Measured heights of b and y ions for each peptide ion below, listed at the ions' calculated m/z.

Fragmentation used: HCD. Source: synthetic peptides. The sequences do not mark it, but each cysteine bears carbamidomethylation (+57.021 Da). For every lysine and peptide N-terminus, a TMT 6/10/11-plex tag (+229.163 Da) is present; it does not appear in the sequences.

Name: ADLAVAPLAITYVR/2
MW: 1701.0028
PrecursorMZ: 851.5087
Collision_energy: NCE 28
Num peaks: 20
175.119 22 y1
301.207 21 b1
416.234 100 b2
529.318 33 b3
538.298 6 y4
600.355 53 b4
699.424 51 b5
722.420 3 y6
770.461 61 b6
932.556 48 y8
980.598 6 b8
1003.594 41 y9
1051.635 8 b9
1102.662 25 y10
1164.719 9 b10
1173.699 27 y11
1265.767 4 b11
1286.783 46 y12
1401.810 12 y13
1527.898 4 b13

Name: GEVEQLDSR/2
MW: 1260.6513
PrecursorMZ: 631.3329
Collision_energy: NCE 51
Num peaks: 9
175.119 40 y1
262.151 100 y2
287.192 15 b1
377.178 2 y3
416.234 52 b2
515.303 20 b3
618.321 1 y5
644.345 16 b4
772.404 4 b5

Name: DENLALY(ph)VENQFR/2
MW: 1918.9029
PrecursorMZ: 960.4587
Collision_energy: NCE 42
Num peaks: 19
175.119 74 y1
322.187 24 y2
345.197 96 b1
450.246 17 y3
474.240 51 b2
564.289 45 y4
588.283 97 b3
693.331 12 y5
701.367 58 b4
772.404 100 b5
792.400 11 y6
885.488 51 b6
1035.430 4 y7
1128.518 14 b7
1148.514 4 y8
1219.551 9 y9
1227.586 3 b8
1332.635 4 y10
1575.720 3 y12

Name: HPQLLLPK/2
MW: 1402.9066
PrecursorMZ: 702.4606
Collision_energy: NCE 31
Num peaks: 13
367.229 82 b1
376.276 8 y1
473.328 69 y2
519.350 4 y7++
586.413 17 y3
592.340 6 b3
699.497 13 y4
705.424 8 b4
812.581 9 y5
818.509 13 b5
931.593 29 b6
940.639 4 y6
1037.692 100 y7

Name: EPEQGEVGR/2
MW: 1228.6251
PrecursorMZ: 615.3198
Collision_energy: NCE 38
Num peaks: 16
175.119 22 y1
232.140 5 y2
331.209 61 y3
359.213 70 b1
436.217 6 y8++
456.266 3 b2
517.273 8 y5
585.308 19 b3
645.331 19 y6
713.367 9 b4
770.388 10 b5
774.374 5 y7
871.427 100 y8
899.431 33 b6
998.499 8 b7
1055.521 8 b8

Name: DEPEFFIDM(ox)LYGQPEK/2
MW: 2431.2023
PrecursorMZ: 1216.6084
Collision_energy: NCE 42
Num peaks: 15
345.197 87 b1
376.276 59 y1
474.240 74 b2
505.318 9 y2
571.292 12 b3
602.371 100 y3
700.335 51 b4
730.430 4 y4
787.451 14 y5
847.404 36 b5
950.514 8 y6
994.472 23 b6
1063.599 2 y7
1107.556 6 b7
1222.583 18 b8

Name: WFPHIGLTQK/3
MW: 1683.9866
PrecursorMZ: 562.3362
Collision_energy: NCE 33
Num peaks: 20
252.671 3 y2++
303.195 4 y3++
376.276 29 y1
399.218 100 b4++
416.250 4 b1
444.789 8 y6++
455.760 13 b5++
484.271 51 b6++
504.334 26 y2
540.813 14 b7++
561.845 12 y8++
563.318 67 b2
605.382 45 y3
635.379 3 y9++
655.366 5 b9++
660.371 16 b3
718.466 17 y4
775.488 70 y5
797.430 32 b4
888.572 16 y6

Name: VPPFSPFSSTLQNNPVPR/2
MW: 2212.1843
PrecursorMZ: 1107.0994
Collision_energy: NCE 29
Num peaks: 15
272.172 3 y2
329.239 38 b1
426.291 1 b2
468.293 3 y4
670.413 3 b4
757.445 3 b5
894.457 3 y16++
942.984 100 y17++
1088.598 1 b8
1125.601 1 y10
1212.633 3 y11
1456.754 11 y13
1543.786 4 y14
1787.907 4 y16
1884.960 26 y17

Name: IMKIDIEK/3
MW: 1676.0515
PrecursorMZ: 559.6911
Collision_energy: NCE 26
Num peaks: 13
343.254 6 b1
376.276 5 y1
416.280 6 b3++
472.822 10 b4++
474.295 2 b2
505.318 3 y2
530.335 100 b5++
586.878 3 b6++
602.389 2 y6++
618.402 29 y3
651.399 3 b7++
667.910 7 y7++
733.429 2 y4

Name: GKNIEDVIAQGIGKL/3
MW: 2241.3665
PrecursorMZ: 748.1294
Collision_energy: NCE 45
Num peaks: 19
287.192 1 b1
322.728 1 b2++
379.750 6 b3++
436.292 4 b4++
489.360 4 y2
500.813 8 b5++
546.381 16 y3
558.327 100 b6++
607.861 10 b7++
644.450 1 b2
659.465 3 y4
664.403 3 b8++
716.487 8 y5
758.492 2 b3
844.545 2 y6
915.582 3 y7
1000.619 1 b5
1115.646 8 b6
1214.714 1 b7

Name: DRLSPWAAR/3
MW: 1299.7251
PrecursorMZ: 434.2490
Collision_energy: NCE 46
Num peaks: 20
175.119 100 y1
246.156 12 y2
251.153 34 b2++
300.666 3 y5++
307.695 3 b3++
317.193 35 y3
345.197 33 b1
351.211 16 b4++
399.737 5 b5++
478.775 29 y8++
492.777 8 b6++
501.298 5 b2
503.272 38 y4
600.325 28 y5
614.382 2 b3
687.357 10 y6
701.414 2 b4
800.441 10 y7
956.542 5 y8
984.546 1 b6